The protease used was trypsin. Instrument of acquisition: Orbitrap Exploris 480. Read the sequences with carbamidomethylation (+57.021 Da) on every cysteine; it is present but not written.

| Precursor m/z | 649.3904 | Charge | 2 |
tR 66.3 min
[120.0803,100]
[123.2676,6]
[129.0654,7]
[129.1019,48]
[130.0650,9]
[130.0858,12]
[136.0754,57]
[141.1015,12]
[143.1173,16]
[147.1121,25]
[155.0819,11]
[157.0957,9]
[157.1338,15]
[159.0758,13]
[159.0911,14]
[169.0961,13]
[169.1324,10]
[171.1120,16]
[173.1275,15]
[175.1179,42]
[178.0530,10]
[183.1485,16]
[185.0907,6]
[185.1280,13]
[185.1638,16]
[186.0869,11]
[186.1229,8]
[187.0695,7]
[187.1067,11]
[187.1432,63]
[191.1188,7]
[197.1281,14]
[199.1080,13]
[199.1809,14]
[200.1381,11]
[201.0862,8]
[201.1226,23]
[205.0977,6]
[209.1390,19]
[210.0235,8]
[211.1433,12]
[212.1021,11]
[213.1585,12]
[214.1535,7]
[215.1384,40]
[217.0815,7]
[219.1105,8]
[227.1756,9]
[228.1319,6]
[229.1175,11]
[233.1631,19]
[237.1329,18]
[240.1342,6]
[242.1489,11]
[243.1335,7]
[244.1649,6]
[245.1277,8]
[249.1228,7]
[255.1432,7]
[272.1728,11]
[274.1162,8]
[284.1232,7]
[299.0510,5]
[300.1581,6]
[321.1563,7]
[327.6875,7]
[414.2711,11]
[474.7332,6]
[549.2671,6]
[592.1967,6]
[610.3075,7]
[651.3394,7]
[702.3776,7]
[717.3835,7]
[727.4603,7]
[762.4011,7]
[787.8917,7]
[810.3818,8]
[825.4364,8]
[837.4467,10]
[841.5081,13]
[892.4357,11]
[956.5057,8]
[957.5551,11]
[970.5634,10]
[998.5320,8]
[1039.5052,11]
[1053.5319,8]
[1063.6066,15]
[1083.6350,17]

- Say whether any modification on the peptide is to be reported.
  No, there is none to report.

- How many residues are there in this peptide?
  The peptide is 12 residues long.

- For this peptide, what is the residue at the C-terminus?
  Residue: lysine (K).

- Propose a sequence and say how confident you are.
  TILENVTLGPIK [0.99]

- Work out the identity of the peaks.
  147.1121 y1
414.2711 y4
727.4603 y7
841.5081 y8
970.5634 y9
1083.6350 y10
215.1384 b2
129.1019 y1-18
130.0858 y1-17
197.1281 b2-18
187.1432 a2

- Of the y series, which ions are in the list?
  y1, y4, y7, y8, y9 and y10.

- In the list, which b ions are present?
  b2.

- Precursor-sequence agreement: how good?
  The theoretical value, m/z 649.3899, yields a relative error of +0.7 ppm.

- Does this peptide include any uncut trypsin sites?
  None were missed.